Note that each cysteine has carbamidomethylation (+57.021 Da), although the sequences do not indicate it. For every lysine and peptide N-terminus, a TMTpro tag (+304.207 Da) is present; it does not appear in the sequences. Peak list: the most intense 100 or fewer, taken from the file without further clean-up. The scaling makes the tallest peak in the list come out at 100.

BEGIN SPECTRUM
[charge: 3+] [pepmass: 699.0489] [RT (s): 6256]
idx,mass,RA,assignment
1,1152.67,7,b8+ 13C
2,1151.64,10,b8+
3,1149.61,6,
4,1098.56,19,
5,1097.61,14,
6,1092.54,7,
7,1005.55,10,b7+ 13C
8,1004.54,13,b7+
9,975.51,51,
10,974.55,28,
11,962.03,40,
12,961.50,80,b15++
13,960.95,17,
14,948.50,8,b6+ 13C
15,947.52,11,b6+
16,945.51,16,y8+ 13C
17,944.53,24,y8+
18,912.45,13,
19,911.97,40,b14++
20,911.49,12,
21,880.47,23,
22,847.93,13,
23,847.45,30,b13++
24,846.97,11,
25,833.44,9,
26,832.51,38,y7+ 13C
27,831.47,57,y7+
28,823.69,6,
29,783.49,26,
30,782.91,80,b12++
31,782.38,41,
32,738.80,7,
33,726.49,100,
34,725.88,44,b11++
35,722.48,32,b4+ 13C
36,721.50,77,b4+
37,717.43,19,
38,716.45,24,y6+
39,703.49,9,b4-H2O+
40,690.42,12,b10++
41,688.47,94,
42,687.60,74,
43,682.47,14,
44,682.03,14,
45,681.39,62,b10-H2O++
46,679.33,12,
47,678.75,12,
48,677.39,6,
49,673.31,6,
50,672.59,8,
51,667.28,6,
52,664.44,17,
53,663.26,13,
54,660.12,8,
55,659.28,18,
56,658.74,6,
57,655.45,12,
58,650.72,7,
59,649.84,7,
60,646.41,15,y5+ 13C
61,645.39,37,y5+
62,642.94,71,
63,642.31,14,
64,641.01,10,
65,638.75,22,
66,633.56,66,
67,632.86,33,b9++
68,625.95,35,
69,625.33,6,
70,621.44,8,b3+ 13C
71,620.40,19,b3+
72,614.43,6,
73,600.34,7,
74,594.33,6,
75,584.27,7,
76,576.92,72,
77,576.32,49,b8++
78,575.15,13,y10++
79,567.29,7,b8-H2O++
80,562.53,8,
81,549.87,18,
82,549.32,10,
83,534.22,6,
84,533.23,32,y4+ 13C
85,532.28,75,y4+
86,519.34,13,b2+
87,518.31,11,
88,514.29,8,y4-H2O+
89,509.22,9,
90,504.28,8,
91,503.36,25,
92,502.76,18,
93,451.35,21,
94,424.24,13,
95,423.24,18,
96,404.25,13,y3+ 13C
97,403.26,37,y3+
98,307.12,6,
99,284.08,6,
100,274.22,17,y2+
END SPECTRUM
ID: TITTPEGFLDALEEVR (confidence 99%)
Modifications: only the fixed ones | Monoisotopic mass: 2094.1169 Da | Observed mass: 2094.125 Da

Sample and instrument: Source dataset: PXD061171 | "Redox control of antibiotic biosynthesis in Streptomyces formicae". The origin of the sample is Streptomyces formicae. The digesting enzyme was trypsin. Acquisition: CID on Orbitrap Eclipse. Fragment tolerance: 0.5 m/z.